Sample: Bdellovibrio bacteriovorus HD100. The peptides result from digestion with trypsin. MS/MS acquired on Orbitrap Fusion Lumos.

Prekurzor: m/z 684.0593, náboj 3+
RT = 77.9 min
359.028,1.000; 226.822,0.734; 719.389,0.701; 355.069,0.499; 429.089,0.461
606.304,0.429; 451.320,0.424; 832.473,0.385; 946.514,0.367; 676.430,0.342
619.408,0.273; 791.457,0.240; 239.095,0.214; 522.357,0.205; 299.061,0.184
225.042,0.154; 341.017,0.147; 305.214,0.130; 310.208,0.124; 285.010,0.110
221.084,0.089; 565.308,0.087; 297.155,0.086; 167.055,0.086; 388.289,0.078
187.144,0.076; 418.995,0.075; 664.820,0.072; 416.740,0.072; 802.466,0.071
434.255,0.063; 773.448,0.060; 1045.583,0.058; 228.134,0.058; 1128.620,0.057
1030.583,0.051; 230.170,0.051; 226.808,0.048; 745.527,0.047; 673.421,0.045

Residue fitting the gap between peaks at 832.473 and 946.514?
The interval measures 114.041 and matches asparagine (N), residue mass 114.043.

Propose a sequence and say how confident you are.
(tmtpro)-EGDLLNVTLDGPAK(tmtpro), almost certain, 99%

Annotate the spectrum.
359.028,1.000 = ?; 226.822,0.734 = ?; 719.389,0.701 = b4; 355.069,0.499 = ?; 429.089,0.461 = ?
606.304,0.429 = b3; 451.320,0.424 = y1; 832.473,0.385 = b5; 946.514,0.367 = b6; 676.430,0.342 = y4
619.408,0.273 = y3; 791.457,0.240 = y5; 239.095,0.214 = ?; 522.357,0.205 = y2; 299.061,0.184 = ?
225.042,0.154 = ?; 341.017,0.147 = ?; 305.214,0.130 = intact tag; 310.208,0.124 = y3^2; 285.010,0.110 = ?
221.084,0.089 = ?; 565.308,0.087 = ?; 297.155,0.086 = ?; 167.055,0.086 = ?; 388.289,0.078 = ?
187.144,0.076 = ?; 418.995,0.075 = ?; 664.820,0.072 = ?; 416.740,0.072 = ?; 802.466,0.071 = ?
434.255,0.063 = b1; 773.448,0.060 = y5-H2O; 1045.583,0.058 = b7; 228.134,0.058 = internal LN; 1128.620,0.057 = b8-H2O
1030.583,0.051 = ?; 230.170,0.051 = ?; 226.808,0.048 = ?; 745.527,0.047 = ?; 673.421,0.045 = ?

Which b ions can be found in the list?
b1, b3, b4, b5, b6 and b7.